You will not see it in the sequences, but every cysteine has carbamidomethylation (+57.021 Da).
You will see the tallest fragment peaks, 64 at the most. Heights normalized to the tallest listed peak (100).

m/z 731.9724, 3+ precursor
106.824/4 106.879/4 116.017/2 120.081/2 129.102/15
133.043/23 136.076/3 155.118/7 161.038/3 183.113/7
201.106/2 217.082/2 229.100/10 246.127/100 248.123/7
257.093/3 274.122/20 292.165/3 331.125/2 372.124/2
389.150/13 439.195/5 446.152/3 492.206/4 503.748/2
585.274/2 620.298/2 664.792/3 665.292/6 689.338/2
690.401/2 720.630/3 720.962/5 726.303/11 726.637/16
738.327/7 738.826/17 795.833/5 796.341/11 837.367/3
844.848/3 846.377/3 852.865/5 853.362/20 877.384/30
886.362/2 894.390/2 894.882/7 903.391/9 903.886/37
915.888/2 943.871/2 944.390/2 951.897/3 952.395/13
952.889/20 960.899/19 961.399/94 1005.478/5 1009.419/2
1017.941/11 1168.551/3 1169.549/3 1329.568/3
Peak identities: 120.081 -> F immonium; 133.043 -> a1+; 136.076 -> Y immonium; 217.082 -> internal DT; 246.127 -> a2+; 274.122 -> b2+; 292.165 -> internal YK; 331.125 -> internal DTN; 389.150 -> b3+; 439.195 -> y7++; 446.152 -> internal DTND; 492.206 -> y4+; 620.298 -> y5+; 664.792 -> y10++; 726.303 -> p-NH3+++; 726.637 -> p-NH3+++ isotope; 738.327 -> y11++; 795.833 -> y12++; 852.865 -> y13++; 877.384 -> y7+; 886.362 -> b14-H2O++; 894.390 -> y14-H2O++; 894.882 -> y14-NH3++; 903.391 -> y14++; 951.897 -> y15-H2O++; 952.395 -> y15-NH3++; 952.889 -> y15-NH3++ isotope; 960.899 -> y15++; 1005.478 -> y8+; 1168.551 -> y9+; 1169.549 -> y9+ isotope
Suggested sequence: CLDTNDFCYKPCKSRDD
Match confidence: 0.99
Mods: only the fixed ones; Elemental formula: C89H136N26O33S3; Monoisotopic mass: 2192.8925 Da; Precursor error: +1.3 ppm; Bonds covered: 11 of 16; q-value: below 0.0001; Observed mass: 2192.895 Da; Stretches of unproven order: C1-L2, P11-C12, S14-D17

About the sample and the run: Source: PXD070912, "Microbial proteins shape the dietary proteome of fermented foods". Sample conditions: material: tempeh; extract: SDS lysate, S-Trap tryptic peptides. Cleavage enzyme: trypsin. Setup: Orbitrap Exploris 480, HCD.